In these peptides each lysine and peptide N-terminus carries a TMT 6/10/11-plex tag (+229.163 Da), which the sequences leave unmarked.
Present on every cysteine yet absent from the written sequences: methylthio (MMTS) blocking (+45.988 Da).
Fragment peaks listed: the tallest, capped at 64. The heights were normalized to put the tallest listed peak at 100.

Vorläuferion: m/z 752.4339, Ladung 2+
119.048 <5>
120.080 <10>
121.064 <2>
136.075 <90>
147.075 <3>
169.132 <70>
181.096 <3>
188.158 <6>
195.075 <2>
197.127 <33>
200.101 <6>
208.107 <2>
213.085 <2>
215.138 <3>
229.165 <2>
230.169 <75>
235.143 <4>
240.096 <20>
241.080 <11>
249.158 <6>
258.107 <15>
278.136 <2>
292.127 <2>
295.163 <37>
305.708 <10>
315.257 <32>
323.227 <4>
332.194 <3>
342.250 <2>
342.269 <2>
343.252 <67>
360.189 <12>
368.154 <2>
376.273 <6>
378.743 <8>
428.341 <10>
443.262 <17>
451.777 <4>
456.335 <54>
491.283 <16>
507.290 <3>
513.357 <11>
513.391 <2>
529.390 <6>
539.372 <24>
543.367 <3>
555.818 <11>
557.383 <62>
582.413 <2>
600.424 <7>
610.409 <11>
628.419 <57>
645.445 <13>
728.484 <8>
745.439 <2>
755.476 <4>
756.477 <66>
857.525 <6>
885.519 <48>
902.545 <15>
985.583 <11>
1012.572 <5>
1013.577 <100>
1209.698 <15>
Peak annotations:
  295.163 y(2)
  491.283 y(4)
  343.252 b(1)
  456.335 b(2)
  557.383 b(3)
  628.419 b(4)
  756.477 b(5)
  885.519 b(6)
  1013.577 b(7)
  1209.698 b(9)
  539.372 b(3)-H2O
  610.409 b(4)-H2O
  315.257 a(1)
  428.341 a(2)
  529.390 a(3)
  600.424 a(4)
  728.484 a(5)
  857.525 a(6)
  985.583 a(7)
  169.132 int. PV-CO
  197.127 int. PV
  200.101 int. AQ
  215.138 int. LT
  240.096 int. QE-H2O
  258.107 int. QE
  360.189 int. PVY
  136.075 Y immonium
  230.169 whole tag
Match: LLTAQEQPVYI, probability 99%
Elemental formula: C67[13C]4H115N14[15N]O20; Monoisotopic mass: 1502.8547 Da; Explained intensity: 83%; Bonds covered: 8 of 10; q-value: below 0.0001; Residues the ladder does not order: P8-V9, Y10-I11

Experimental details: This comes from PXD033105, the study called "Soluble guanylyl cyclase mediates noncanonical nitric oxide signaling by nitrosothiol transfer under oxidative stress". Species listed for the study: Mus musculus and Rattus norvegicus. The sample was digested using trypsin. MS/MS acquired on Q Exactive HF.